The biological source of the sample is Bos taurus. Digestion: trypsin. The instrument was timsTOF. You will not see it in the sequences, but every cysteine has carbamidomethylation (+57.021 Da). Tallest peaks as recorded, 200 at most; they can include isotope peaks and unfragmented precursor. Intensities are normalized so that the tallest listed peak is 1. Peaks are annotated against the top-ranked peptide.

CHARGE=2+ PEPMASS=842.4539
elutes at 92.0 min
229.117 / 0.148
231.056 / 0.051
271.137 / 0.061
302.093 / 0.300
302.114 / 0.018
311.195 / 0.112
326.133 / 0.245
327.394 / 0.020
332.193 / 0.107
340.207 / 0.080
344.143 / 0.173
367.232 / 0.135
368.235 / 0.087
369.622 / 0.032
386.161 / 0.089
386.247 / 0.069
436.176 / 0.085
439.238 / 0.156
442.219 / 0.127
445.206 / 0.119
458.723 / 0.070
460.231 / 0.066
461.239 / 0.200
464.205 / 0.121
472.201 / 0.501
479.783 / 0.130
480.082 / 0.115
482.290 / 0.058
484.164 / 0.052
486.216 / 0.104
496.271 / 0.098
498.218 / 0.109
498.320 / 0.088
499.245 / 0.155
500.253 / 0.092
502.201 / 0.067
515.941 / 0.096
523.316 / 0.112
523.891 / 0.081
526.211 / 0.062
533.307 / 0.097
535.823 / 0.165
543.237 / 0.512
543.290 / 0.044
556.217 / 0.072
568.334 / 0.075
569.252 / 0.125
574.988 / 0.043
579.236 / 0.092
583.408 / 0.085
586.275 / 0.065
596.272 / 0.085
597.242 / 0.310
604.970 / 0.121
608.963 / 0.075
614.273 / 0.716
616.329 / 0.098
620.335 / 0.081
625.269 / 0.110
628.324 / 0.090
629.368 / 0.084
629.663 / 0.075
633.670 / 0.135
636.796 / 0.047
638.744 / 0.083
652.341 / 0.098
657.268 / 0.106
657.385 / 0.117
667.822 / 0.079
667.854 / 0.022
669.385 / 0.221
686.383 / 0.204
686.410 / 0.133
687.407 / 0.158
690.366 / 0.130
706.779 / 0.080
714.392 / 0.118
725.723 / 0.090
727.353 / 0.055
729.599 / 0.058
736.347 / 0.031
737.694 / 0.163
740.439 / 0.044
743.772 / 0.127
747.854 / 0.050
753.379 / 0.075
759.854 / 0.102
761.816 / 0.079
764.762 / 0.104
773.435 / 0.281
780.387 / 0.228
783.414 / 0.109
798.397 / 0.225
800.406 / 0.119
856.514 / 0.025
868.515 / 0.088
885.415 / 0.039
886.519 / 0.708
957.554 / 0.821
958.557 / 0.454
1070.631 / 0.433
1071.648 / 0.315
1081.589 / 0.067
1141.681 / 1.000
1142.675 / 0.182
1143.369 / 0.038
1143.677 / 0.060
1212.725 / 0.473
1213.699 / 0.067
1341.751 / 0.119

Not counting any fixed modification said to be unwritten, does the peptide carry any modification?
The answer is no.

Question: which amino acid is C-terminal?
Lysine (K).

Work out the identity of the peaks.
{"229.117": "DL internal", "231.056": "b(2)", "271.137": "QAA internal", "326.133": "b(3)-H2O", "344.143": "b(3)", "460.231": "y(4)", "472.201": "b(4)", "526.211": "b(5)-NH3", "535.823": "y(10)++", "543.237": "b(5)", "586.275": "a(6)", "597.242": "b(6)-NH3", "614.273": "b(6)", "669.385": "y(6)-NH3", "686.410": "y(6)", "727.353": "b(7)", "773.435": "y(7)", "780.387": "b(8)-H2O", "798.397": "b(8)", "868.515": "y(8)-H2O", "886.519": "y(8)", "957.554": "y(9)", "958.557": "y(9) 13C", "1070.631": "y(10)", "1141.681": "y(11)", "1142.675": "y(11) 13C", "1143.677": "y(11) 13C2", "1212.725": "y(12)"}

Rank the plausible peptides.
DDLQAAIALSLLESPK
Posterior probability: 99%
Other possibilities: nothing close